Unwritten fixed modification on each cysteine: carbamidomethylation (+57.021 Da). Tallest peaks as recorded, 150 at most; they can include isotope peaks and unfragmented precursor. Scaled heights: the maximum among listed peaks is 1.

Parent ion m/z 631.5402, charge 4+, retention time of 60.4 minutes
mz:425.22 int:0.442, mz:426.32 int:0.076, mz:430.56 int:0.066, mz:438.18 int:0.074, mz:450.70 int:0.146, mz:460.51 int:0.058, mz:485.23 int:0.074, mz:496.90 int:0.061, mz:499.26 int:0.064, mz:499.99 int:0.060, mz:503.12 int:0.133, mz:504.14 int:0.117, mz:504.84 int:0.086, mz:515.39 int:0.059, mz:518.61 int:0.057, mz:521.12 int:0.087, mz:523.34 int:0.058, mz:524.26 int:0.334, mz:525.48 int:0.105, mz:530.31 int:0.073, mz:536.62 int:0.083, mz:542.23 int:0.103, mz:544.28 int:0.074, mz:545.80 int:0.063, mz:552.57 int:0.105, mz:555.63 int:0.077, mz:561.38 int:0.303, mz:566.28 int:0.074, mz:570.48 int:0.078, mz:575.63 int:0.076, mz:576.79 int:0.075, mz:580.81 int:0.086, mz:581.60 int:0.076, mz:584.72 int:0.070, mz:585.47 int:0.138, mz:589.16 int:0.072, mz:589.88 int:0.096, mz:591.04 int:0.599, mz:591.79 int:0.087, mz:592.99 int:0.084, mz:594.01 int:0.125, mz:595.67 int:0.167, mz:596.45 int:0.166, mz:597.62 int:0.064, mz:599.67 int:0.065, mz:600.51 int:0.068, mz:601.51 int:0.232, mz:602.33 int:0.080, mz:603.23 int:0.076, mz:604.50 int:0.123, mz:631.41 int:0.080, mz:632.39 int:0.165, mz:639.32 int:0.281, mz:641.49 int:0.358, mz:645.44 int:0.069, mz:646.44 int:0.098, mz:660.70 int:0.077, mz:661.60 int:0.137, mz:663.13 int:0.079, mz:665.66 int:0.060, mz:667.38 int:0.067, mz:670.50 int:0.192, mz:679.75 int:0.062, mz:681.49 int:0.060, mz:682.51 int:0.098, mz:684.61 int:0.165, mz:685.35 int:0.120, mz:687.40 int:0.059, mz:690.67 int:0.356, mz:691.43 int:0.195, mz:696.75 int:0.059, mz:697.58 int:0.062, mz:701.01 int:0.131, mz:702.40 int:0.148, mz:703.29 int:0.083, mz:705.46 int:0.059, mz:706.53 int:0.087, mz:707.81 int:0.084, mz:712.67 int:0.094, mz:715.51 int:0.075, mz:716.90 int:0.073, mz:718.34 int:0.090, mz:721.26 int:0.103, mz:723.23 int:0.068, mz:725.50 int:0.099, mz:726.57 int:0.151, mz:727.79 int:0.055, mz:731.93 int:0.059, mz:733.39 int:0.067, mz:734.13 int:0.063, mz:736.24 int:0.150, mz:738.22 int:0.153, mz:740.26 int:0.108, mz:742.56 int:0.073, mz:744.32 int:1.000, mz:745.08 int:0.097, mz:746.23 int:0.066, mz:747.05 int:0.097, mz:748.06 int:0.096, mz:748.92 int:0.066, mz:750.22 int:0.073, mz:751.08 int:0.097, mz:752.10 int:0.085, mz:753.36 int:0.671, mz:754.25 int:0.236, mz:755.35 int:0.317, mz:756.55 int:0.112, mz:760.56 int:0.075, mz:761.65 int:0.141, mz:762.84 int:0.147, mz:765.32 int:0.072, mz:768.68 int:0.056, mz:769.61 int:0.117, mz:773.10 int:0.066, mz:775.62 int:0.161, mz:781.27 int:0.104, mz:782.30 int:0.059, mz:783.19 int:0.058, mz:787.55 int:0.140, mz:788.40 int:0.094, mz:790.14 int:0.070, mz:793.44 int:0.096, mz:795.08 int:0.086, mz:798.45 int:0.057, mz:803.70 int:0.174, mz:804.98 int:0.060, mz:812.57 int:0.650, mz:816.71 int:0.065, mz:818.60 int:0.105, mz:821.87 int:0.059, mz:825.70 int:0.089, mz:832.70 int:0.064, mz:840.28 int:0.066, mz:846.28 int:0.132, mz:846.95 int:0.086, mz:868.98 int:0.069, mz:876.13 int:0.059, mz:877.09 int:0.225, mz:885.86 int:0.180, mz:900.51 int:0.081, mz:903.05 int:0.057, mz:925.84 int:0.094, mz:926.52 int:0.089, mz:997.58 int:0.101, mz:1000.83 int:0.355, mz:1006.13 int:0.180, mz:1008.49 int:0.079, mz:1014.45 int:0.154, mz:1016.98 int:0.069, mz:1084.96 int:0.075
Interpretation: AGQNGWHVSAICVENFNDVSYR, probability 99%
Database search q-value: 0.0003 | Measured neutral mass: 2522.132 Da | Residues the ladder does not order: A1-A10, S20-R22
Ions assigned:
y3 425.22
y3 iso1 426.32
y4 524.26
b11(2+) 561.38
y5 639.32
b12(2+) 641.49
b13(2+) 690.67
y6 753.36
y6 iso1 754.25
b14(2+) 755.35
b15(2+) 812.57
y7 900.51
b18(2+) 1000.83
b10 1008.49
y8 1014.45

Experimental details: Species listed for the study: Mus musculus and Rattus norvegicus. The sample: method: Orbitrap Elite, nanoLC-MS/MS, CID top-10, positive; genotype: Noelin-1/2/3 triple knockout; treatment: affinity purification with anti-GluA1-4 antibody mix. Digestion: trypsin. Tandem mass spectra were obtained by CID. Fragment m/z values are accurate only to about 0.5.